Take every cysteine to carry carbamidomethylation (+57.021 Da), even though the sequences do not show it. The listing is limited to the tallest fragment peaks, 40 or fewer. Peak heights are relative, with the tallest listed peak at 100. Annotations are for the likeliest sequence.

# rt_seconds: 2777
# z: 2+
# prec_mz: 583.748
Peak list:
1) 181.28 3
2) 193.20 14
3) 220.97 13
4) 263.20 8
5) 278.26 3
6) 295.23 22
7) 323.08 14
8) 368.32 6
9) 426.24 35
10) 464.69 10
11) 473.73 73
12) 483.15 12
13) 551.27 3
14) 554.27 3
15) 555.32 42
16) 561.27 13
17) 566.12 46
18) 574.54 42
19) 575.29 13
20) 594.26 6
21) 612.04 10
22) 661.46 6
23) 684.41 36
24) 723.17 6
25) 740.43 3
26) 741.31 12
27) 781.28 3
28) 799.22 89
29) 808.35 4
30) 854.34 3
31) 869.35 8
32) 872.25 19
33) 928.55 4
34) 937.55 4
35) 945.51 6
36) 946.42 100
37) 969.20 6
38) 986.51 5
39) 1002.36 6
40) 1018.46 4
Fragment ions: y1 (181.28); y2 (295.23); y3 (426.24); y4 (555.32); y5 (684.41); y6 (799.22); y7 (946.42); y7 2+ (473.73); b2 (220.97); b3 (368.32); b4 (483.15); b5 (612.04); b6 (741.31); b7 (872.25); b8 (986.51); y6-H2O (781.28); y7-H2O (928.55); y7-H2O 2+ (464.69); b5-H2O (594.26); b6-H2O (723.17); b7-H2O (854.34); b8-NH3 (969.20); a2 (193.20); precursor-H2O 2+ (574.54)
Top candidate: GYFDEEMNR(+6) (high)
Mods: a heavy SILAC label on R9
Formula: C43[13C]6H69N13O18S
Theoretical neutral mass: 1165.4806 Da
Cleavages seen: 7 of 8
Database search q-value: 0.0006
Protein match: Plectin (Plec, Q9QXS1)
Order not fixed by the main ion series: G1-Y2

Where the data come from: The sample comes from Mus musculus. Recorded for this sample: strain: TtT/GF; material: cultured cells; silac mix: vehicle (light) and SB431542 TGFβ receptor I inhibitor (heavy); fraction: fraction 2. Proteolytic enzyme: trypsin. Spectra from LTQ Orbitrap. Expect fragment mass errors of up to 0.5 m/z.